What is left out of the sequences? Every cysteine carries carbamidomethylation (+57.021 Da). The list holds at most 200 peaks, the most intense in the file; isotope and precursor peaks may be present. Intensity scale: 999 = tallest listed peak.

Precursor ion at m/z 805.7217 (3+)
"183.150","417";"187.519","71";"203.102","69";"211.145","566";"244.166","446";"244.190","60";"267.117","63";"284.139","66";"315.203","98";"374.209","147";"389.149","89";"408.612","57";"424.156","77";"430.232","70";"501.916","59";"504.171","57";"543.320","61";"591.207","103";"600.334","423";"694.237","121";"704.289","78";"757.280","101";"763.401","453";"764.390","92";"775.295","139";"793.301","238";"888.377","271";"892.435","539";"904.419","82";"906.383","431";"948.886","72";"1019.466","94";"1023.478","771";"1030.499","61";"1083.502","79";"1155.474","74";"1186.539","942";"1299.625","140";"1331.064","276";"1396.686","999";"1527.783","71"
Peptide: TTSDCEVIIPLYMEYGLDAPK
Posterior probability: 99%
Theoretical neutral mass: 2414.1386 Da
Matched intensity: 84%
Protein's organism: Verticillium dahliae
Observed mass: 2414.143 Da
Fragment annotation: int(IP-28) at 183.150, b(2) at 203.102, int(IP) at 211.145, y(2) at 244.166, y(3) at 315.203, int(PLY) at 374.209, int(CEV) at 389.149, int(YME) at 424.156, y(4) at 430.232, int(DCEV) at 504.171, y(5) at 543.320, y(6) at 600.334, b(6) at 694.237, y(7) at 763.401, b(7)-18 at 775.295, b(7) at 793.301, b(8)-18 at 888.377, y(8) at 892.435, b(8) at 906.383, b(9) at 1019.466, y(9) at 1023.478, y(10) at 1186.539, y(11) at 1299.625, y(12) at 1396.686

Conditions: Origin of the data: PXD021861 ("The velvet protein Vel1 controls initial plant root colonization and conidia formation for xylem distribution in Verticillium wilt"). Sample from Verticillium dahliae JR2. The study characterises the four velvet proteins of the plant-pathogenic fungus Verticillium dahliae (Vel1, Vel2, Vel3, Vos1) in development, secondary metabolism and tomato infection. For the proteomics part, GFP-tagged velvet proteins were affinity-purified from vegetative mycelium with GFP-Trap beads and compared with free GFP and wild-type controls to find interaction partners. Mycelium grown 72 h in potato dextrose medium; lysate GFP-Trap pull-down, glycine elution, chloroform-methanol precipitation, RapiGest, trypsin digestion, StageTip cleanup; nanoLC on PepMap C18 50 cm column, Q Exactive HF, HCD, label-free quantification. Recorded for this sample: strain: JR2; material: mycelium; medium: potato dextrose medium; time: 72 h growth; extract: GFP-Trap affinity pull-down. Digest: trypsin. MS/MS acquired on Q Exactive HF. The peak lists were processed by MaxQuant, which moves fragments of known charge to their 1+ m/z.